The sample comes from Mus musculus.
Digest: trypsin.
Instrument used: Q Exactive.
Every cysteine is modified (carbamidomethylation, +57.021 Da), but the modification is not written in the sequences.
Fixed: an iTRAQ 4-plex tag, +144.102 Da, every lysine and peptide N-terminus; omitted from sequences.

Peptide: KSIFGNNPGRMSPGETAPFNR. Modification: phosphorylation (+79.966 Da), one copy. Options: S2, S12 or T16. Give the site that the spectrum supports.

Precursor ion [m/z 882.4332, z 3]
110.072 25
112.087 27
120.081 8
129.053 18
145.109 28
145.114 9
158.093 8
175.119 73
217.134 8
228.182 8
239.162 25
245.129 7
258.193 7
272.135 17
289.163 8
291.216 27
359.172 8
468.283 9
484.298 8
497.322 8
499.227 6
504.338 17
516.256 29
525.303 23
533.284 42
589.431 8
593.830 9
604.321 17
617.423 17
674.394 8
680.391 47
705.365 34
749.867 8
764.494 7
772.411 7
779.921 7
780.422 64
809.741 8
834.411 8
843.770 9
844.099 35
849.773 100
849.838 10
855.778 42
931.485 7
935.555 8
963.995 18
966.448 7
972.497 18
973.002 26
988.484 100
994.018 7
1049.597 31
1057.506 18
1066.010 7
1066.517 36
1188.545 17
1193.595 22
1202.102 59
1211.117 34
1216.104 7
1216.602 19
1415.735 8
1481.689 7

The ions y(6) at 705.365, y(7) at 834.411 and y(9) at 988.484 fit S12 and not T16. For b(7)(2+) at 525.303, b(10)(2+) at 680.391 and b(7) at 1049.597, S12 gives a match and placement on S2 gives none. The position is S12, as in KSIFGNNPGRMS[Phospho]PGETAPFNR.

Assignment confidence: 99%
Assignments:
y(9) 988.48
p-H3PO4(3+) 849.77
y(1) 175.12
b(12)-H3PO4(2+) 780.42
b(10)(2+) 680.39
y(4) 533.28
y(6) 705.37
b(7) 1049.60
y(4)-NH3 516.26
whole tag 145.11
immonium R-NH3 112.09
b(16)-H3PO4(2+) isotope 973.00
b(7)(2+) 525.30
b(16)-H3PO4(2+) 972.50
y(10)-H3PO4 1057.51
b(3) 617.42
y(2)-NH3 272.14
y(5) 604.32
b(2) 504.34
y(11)-H3PO4 1188.55
b(9)-NH3(2+) 593.83
b(6)(2+) 468.28
internal PFN 359.17
b(6) 935.56
y(2) 289.16
internal PF-CO 217.13
y(1)-NH3 158.09
y(14)-H3PO4(2+) 749.87
y(7) 834.41
a(3) 589.43
immonium F 120.08
b(4) 764.49
internal PF 245.13
y(20)-H3PO4(2+) 1066.01